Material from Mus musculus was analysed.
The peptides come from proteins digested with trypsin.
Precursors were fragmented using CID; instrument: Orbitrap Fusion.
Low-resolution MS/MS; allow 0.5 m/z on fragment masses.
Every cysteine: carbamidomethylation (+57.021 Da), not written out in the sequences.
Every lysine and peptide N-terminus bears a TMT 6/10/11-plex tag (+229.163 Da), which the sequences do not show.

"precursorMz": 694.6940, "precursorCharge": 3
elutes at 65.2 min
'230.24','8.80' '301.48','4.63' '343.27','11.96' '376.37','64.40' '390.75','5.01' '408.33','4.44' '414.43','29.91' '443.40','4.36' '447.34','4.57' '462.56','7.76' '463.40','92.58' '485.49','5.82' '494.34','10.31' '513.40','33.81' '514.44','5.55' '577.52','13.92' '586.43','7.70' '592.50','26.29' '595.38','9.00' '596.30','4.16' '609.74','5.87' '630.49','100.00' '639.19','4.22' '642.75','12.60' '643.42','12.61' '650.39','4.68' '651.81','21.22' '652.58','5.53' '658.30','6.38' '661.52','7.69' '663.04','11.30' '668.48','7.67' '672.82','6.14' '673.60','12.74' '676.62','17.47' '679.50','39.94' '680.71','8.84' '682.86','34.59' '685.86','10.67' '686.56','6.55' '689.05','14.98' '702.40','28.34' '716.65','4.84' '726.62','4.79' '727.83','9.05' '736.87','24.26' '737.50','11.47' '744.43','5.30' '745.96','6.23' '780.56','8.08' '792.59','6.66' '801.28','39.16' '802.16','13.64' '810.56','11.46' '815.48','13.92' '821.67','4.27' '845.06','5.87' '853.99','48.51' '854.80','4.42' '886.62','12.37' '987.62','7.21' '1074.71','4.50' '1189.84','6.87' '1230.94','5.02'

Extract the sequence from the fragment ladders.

Precursor record: m/z 694.6940 | charge 3+ | neutral mass 2081.060 Da.

Reading the y ions from the C-terminus, with water plus a proton (19.018) as the start:
y1 376.37: +357.35 = K(+229.16)
y2 463.40: +87.03 = S
y3 592.50: +129.10 = E
y4 679.50: +87.00 = S
y5 780.56: +101.06 = T
Delta mass, final y ion to intact peptide (MH+): 1301.51 = residues not identified by this step

In the b series, reading runs from the N-terminus and begins at a proton (1.007):
b2 447.34: +446.33 = a gap that could be C(+57.02) + G, after taking off the terminal +229.16
b4 643.42: +196.08 = a gap that could be P + V
b5 744.43: +101.01 = T
b6 815.48: +71.05 = A
b7 886.62: +71.14 = A
b8 987.62: +101.00 = T
b9 1074.71: +87.09 = S

Between the cleavages of b 1074.71 and y 780.56, by the precursor mass: 227.80 = a gap that could be D + L/I, or E + V, or M + P, or N + N

These steps get as far as [446.33][196.08]TAATS[227.80]TSESK, leaving the gaps open.

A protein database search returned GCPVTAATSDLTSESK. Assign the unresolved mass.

The gap of 446.33 is (+229.16)-GC(+57.02), calculated 446.215.
The gap of 196.08 is PV, calculated 196.121.
The gap of 227.80 is DL, calculated 228.111.
The peptide's calculated mass is 2081.072 Da.

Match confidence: 0.99
Peaks accounted for: y2 463.40; y1 376.37; b15^2+ 853.99; y4 679.50; b12^2+ 702.40; y3 592.50; b13-H2O^2+ 736.87; b11^2+ 651.81; prec-H2O^3+ 689.05; b6 815.48; b4 643.42; b7 886.62; b14^2+ 810.56; b8^2+ 494.34; b10^2+ 595.38; y5 780.56; b10-H2O^2+ 586.43; b8 987.62; b13^2+ 745.96; b15-H2O^2+ 845.06; b8-H2O^2+ 485.49; b5 744.43; y5^2+ 390.75; b2 447.34; b9 1074.71